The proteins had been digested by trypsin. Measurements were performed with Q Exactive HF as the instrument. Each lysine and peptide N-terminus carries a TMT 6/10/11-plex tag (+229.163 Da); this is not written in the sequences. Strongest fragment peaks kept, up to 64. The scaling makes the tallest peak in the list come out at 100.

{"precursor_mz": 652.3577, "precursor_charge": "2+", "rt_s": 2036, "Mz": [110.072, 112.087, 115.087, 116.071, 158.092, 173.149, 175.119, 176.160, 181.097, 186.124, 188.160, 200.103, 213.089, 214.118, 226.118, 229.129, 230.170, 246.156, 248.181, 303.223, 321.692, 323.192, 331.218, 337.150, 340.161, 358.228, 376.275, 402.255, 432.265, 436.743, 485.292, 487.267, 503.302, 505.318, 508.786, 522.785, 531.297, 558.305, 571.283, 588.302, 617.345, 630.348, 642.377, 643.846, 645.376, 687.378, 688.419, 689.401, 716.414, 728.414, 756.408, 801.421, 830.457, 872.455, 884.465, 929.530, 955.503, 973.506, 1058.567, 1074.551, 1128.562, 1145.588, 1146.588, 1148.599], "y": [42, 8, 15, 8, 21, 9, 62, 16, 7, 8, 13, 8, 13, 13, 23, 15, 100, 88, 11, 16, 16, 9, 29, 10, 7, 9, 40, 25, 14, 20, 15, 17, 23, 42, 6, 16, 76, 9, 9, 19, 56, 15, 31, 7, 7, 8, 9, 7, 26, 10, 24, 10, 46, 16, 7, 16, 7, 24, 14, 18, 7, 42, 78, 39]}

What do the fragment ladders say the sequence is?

Precursor record: m/z 652.3577 | charge 2+ | neutral mass 1302.701 Da.

y ions, from the C-terminus, starting at water plus a proton (19.018):
y1 175.119: +156.101 = R
y2 246.156: +71.037 = A
y(n) 687.378: +441.222 = a gap, not read here
y(n) 801.421: +114.043 = N
y(n) 872.455: +71.034 = A
y(n) 973.506: +101.051 = T
Spacing between the final y ion and MH+: 330.20 = T with the terminal +229.16

We read the b series from the N-terminus, starting from a proton (1.007):
b1 331.218: +330.211 = T with the terminal +229.16
b2 432.265: +101.047 = T
b3 503.302: +71.037 = A
b4 617.345: +114.043 = N
b5 716.414: +99.069 = V
b6 830.457: +114.043 = N
b7 929.530: +99.073 = V
b8 1058.567: +129.037 = E
The whole peptide (MH+ - H2O) lies 227.13 above the last b ion, matching a gap that could be A + R, or L/I + N, or Q + V

The assignment is TTANVNVEAR, and calculation gives its mass as 1302.709 Da.

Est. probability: 0.99
Assigned peaks:
112.087: imm(R-NH3)
158.092: y1-NH3
175.119: y1
229.129: y2-NH3
230.170: cleaved tag
246.156: y2
303.223: a1
331.218: b1
432.265: b2
485.292: b3-H2O
503.302: b3
571.283: y5-NH3
617.345: b4
643.846: precursor-NH3(2+)
687.378: y6
688.419: a5
716.414: b5
801.421: y7
830.457: b6
872.455: y8
929.530: b7
955.503: y9-H2O
973.506: y9
1058.567: b8